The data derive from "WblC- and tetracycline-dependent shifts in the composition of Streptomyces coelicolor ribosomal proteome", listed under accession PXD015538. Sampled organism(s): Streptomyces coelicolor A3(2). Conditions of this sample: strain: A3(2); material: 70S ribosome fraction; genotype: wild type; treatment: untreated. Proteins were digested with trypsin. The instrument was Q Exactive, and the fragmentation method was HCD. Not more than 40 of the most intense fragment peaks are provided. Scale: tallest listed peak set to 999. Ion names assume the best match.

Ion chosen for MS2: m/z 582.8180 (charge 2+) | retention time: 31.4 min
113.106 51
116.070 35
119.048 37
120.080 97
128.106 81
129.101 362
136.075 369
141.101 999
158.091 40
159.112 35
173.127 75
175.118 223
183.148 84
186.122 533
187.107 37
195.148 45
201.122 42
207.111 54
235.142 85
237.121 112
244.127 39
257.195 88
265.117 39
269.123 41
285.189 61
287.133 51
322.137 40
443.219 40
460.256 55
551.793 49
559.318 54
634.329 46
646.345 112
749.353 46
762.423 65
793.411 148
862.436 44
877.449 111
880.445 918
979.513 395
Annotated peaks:
120.080: immonium F
158.091: y1-NH3+
159.112: int VS-CO
175.118: y1+
187.107: int VS
244.127: int SVG
257.195: a2+
285.189: b2+
287.133: y2-NH3+
322.137: int SFS
443.219: y4-NH3+
460.256: y4+
559.318: y5+
646.345: y6+
793.411: y7+
862.436: y8-H2O+
880.445: y8+
979.513: y9+
Best match: K[Carbamidomethyl]VSFSVGVER [50%]; else [Carbamidomethyl]-KVSFSVGVER [35%]
Positional isomers that this scan does not fully resolve.
Protein match: Large ribosomal subunit protein bL19 (rplS, P0A477)
Residues: 63-72
Taxon: Streptomyces coelicolor
Measured neutral mass: 1163.621 Da